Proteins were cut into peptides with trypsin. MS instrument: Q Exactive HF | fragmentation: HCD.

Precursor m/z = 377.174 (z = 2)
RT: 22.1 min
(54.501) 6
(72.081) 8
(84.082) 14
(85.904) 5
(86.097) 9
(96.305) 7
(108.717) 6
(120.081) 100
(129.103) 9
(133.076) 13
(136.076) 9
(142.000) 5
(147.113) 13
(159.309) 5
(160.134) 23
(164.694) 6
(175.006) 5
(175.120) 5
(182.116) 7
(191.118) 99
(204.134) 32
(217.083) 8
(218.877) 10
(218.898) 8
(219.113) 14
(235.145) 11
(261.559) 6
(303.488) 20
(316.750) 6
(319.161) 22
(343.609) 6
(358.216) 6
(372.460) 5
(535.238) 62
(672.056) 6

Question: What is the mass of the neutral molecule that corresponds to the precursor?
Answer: Applying (m/z − 1.00728) × 2 yields 752.333 Da.

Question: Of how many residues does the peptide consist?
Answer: 7 residues long.

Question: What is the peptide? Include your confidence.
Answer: AFSEDGK (confidence 95%)

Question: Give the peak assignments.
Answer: 147.113: y1; 204.134: y2; 319.161: y3; 535.238: y5; 219.113: b2; 129.103: y1-H2O; 191.118: a2; 217.083: internal-SE; 84.082: immonium K-NH3; 120.081: immonium F

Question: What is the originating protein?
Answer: Prolyl endopeptidase (Dmel\CG5355, Q9VKW5), residues 177 to 183 (other genes whose proteins hold it: 2).

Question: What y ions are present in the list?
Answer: y1, y2, y3 and y5.

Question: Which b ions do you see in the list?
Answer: b2.